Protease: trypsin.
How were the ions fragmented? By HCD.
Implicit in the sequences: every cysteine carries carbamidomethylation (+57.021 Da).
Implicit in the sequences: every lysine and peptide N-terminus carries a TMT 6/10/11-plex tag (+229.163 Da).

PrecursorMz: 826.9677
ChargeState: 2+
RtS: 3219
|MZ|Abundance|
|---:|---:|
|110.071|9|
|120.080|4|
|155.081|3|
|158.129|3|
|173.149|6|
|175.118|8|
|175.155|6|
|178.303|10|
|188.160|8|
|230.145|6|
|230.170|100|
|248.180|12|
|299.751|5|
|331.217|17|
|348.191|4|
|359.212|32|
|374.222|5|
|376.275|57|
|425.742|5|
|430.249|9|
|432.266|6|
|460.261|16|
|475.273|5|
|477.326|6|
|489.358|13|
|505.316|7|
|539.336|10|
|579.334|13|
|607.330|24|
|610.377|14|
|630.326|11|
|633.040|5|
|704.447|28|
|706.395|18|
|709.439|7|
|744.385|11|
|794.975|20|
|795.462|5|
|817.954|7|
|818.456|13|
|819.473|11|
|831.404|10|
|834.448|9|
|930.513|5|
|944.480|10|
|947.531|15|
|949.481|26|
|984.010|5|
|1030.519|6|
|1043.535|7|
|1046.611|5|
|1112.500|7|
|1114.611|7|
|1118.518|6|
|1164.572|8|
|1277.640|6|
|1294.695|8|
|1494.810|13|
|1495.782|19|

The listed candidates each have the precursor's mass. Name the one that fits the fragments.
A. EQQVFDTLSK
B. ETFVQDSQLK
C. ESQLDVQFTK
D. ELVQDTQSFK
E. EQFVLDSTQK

Option B: ETFVQDSQLK. Matches among the b and y ions: 4 for A, 14 for B, 5 for C, 5 for D and 4 for E.

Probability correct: 99%
Annotated peaks:
mz,ion
376.275,y1
489.358,y2
704.447,y4
819.473,y5
947.531,y6
1046.611,y7
359.212,b1
460.261,b2
607.330,b3
706.395,b4
834.448,b5
949.481,b6
1164.572,b8
1277.640,b9
930.513,y6-NH3
331.217,a1
432.266,a2
579.334,a3
817.954,precursor-H2O++
818.456,precursor-NH3++
348.191,internal TFV
120.080,F immonium
230.170,tag ion